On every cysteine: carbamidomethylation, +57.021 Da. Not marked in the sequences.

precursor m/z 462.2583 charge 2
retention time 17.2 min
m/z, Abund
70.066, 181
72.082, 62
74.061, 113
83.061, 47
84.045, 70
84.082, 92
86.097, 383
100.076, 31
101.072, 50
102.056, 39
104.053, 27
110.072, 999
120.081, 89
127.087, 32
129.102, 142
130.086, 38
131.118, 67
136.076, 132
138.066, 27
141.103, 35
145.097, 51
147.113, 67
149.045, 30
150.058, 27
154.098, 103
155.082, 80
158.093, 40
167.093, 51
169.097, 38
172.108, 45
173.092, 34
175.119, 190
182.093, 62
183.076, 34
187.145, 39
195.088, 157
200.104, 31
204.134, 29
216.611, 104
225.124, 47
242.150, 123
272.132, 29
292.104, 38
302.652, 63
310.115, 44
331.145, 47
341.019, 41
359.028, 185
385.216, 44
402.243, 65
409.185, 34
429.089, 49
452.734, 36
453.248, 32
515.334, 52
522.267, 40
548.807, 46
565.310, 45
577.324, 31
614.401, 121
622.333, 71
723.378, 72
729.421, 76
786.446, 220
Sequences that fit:
  HGDVLLNR - 99%
Share of listed intensity explained: 49%
Backbone bonds with an ion: 6 of 7
Order not fixed by the main ion series: L6-N7
Annotation: imm. V = 72.082 | imm. L/I = 86.097 | imm. H = 110.072 | y1-NH3 = 158.093 | a2 = 167.093 | y1 = 175.119 | b2 = 195.088 | y2-NH3 = 272.132 | b3-H2O = 292.104 | b3 = 310.115 | y3-NH3 = 385.216 | y3 = 402.243 | b4 = 409.185 | precursor-H2O++ = 453.248 | y4 = 515.334 | b5 = 522.267 | y5 = 614.401 | y6 = 729.421 | y7 = 786.446

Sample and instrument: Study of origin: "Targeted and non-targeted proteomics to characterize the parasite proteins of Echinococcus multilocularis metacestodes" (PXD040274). Source organism: Echinococcus multilocularis. Conditions of this sample: material: metacestode vesicle tissue; method: nanoLC C18, Q Exactive, data-dependent label-free. Enzyme used for proteolysis: trypsin. Fragmentation method: HCD.